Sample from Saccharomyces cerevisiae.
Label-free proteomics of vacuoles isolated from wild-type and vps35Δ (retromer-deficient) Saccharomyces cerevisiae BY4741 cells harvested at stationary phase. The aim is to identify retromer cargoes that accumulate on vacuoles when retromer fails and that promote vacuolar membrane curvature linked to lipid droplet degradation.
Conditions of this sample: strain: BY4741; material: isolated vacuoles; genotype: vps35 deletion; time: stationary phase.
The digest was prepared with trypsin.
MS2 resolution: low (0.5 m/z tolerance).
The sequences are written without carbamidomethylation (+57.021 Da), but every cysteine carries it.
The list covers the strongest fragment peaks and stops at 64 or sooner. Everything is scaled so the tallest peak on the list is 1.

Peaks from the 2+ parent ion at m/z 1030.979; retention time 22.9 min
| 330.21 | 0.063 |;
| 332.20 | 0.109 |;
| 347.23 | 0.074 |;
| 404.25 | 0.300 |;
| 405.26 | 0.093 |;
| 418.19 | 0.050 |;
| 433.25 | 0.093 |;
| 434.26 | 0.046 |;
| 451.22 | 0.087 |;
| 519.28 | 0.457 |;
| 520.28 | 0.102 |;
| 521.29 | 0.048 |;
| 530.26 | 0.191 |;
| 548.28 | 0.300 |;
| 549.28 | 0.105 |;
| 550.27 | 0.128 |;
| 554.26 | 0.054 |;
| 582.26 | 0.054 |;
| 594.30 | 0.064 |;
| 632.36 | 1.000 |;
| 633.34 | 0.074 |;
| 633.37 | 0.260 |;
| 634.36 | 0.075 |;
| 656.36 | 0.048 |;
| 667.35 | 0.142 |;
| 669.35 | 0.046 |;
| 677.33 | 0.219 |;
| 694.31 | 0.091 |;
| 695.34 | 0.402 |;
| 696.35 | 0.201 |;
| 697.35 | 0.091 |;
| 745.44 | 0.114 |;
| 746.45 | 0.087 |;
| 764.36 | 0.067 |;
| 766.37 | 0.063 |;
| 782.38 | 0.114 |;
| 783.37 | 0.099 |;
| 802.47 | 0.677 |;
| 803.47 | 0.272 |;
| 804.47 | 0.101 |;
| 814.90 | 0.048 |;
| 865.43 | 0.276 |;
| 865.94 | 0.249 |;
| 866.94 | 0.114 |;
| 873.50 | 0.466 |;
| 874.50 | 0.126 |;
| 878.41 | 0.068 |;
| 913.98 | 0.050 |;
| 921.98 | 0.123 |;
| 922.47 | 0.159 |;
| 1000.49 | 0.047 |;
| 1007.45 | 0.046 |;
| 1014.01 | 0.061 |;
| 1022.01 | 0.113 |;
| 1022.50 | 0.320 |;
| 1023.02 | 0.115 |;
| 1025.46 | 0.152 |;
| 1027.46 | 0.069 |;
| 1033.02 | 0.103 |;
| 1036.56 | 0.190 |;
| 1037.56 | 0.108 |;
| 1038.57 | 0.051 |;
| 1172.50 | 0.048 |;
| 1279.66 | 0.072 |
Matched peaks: 632.36: y6, 802.47: y8, 873.50: y9, 519.28: y5, 695.34: b6, 404.25: y4, 548.28: b5, 865.43: y16^2+, 803.47: y8 M+1, 677.33: b6-18, 696.35: b6 M+1, 530.26: b5-18, 1036.56: y10, 1025.46: b9, 667.35: a6, 874.50: y9 M+1, 921.98: y17^2+, 745.44: y7, 782.38: b7, 1022.01: p-18^2+, 332.20: b3, 1037.56: y10 M+1, 549.28: b5 M+1, 433.25: b4, 347.23: y3, 633.34: y6 M+1, 1279.66: y12, 878.41: b8-18, 764.36: b7-18, 330.21: y3-17, 814.90: y15^2+, 1007.45: b9-18
ID: SMITDFSNEYAGILDGEAK (high)
Modifications: none; Molecular formula: C89H137N21O33S; Monoisotopic mass: 2059.9408 Da; Share of listed intensity explained: 69%; Backbone bonds with an ion: 14 of 18; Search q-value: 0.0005; Protein match: Vacuolar protein sorting-associated protein 1 (VPS1, P21576); Location: 370-388; Organism: Saccharomyces cerevisiae; Peptide ends: one end was not made by the enzyme